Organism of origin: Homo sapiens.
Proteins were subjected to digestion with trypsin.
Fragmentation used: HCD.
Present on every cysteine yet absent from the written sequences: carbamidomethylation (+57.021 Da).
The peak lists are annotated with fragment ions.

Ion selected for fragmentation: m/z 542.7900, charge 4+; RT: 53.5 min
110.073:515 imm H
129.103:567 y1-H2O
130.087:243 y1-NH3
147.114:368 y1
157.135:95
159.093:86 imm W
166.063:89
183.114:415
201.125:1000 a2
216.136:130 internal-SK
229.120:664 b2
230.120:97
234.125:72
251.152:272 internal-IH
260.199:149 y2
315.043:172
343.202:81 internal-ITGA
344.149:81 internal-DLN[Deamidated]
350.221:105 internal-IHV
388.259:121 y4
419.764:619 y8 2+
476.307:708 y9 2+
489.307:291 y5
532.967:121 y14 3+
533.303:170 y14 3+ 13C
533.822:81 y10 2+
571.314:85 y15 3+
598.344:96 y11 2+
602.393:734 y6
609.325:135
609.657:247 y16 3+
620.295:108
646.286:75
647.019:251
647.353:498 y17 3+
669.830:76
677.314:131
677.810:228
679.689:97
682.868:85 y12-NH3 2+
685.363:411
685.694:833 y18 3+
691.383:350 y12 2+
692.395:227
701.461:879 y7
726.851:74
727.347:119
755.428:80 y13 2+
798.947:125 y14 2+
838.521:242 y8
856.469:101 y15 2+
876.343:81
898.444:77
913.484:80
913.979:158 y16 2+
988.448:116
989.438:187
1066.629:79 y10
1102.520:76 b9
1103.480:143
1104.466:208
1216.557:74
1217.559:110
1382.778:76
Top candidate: LDLN[Deamidated]DSKWEDIHVITGALK
Certainty: 98%
Elemental formula: C97H154N24O32
Intensity explained: 73%
Cleavages seen: 17 of 18
From protein: Rho GTPase-activating protein 12 (ARHGAP12, Q8IWW6)
Protein's organism: Homo sapiens
Observed mass: 2167.131 Da